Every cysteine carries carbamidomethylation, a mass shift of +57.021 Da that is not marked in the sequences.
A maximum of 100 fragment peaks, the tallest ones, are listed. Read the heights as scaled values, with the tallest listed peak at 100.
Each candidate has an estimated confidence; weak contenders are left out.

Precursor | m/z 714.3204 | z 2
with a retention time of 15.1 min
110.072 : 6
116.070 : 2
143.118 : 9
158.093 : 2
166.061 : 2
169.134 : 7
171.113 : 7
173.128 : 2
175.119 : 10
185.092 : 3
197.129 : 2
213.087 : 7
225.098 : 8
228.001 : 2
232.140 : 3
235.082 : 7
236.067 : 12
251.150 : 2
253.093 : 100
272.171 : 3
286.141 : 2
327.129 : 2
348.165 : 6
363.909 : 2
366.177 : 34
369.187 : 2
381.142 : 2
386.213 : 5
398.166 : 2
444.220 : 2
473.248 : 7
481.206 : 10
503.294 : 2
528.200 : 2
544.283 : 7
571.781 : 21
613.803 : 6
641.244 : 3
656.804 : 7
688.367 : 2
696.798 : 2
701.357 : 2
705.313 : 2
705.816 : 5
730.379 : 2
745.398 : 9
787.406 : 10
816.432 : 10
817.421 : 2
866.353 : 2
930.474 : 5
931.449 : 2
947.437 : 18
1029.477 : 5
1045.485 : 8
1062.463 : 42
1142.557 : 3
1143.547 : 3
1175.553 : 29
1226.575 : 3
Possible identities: {"DHLDCGSVASPNR": 0.99}
Mods: only the fixed ones; Elemental formula: C56H90N20O22S; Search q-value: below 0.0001; Taxon: Myxococcus xanthus; Order taken from the database: S7-V8, P11-N12
Annotated peaks:
175.119 → y1
386.213 → y3
473.248 → y4
544.283 → y5
730.379 → y7
787.406 → y8
947.437 → y9
1062.463 → y10
1175.553 → y11
656.804 → y12²⁺
253.093 → b2
366.177 → b3
481.206 → b4
641.244 → b5
158.093 → y1-NH3
369.187 → y3-NH3
235.082 → b2-H2O
348.165 → b3-H2O
866.353 → b8-H2O
225.098 → a2
705.313 → precursor-H2O²⁺
705.816 → precursor-NH3²⁺
185.092 → internal SP
251.150 → internal HL
110.072 → imm(H)
Probable co-eluting peptide: AVDPDNAGANTQVR [z=2] - b2 171.113, b3 286.141, y4 503.294, y7 745.398, y8 816.432, y9 930.474, y11 1142.557

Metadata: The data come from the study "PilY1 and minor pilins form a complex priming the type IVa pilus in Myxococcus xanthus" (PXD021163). Biological source: Myxococcus xanthus DK 1622. The sample: strain: DK1622 derivative. Cleavage enzyme: trypsin. The experiment used Q Exactive as its mass spectrometer.